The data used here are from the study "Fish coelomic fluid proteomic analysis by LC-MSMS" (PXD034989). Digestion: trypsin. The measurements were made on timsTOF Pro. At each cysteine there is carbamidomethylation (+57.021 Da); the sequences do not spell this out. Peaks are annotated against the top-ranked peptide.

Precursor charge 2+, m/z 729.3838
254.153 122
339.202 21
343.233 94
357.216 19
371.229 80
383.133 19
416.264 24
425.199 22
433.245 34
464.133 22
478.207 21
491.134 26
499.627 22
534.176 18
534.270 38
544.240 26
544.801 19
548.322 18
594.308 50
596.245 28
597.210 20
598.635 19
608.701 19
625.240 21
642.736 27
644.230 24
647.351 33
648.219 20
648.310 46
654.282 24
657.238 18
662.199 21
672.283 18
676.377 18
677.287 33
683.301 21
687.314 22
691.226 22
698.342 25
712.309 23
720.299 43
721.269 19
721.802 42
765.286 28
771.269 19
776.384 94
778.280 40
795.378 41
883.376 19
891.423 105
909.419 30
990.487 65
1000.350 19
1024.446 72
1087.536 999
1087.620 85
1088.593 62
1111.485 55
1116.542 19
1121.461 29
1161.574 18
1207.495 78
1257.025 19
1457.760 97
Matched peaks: 416.264: y_3 +LQR, 647.351: y_6 +SGS, 776.384: y_7 +E, 891.423: y_8 +D, 990.487: y_9 +V, 1087.536: y_10 +P, 371.229: b_4, 254.153: b_3-H2O, 343.233: a_4, 1457.760: p
Rank 1: VTAVPVDESGSLQR
Probability correct: 90%
Mods: none; Elemental formula: C61H104N18O23; Calculated monoisotopic mass: 1456.7522 Da; Share of listed intensity explained: 52%; Cleavages seen: 6 of 13; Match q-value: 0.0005; Protein match: Fibronectin (fn1a, A0A8C9XY41); Measured neutral mass: 1456.753 Da; Order not shown by the fragments: V1-V4, S9-S11, L12-R14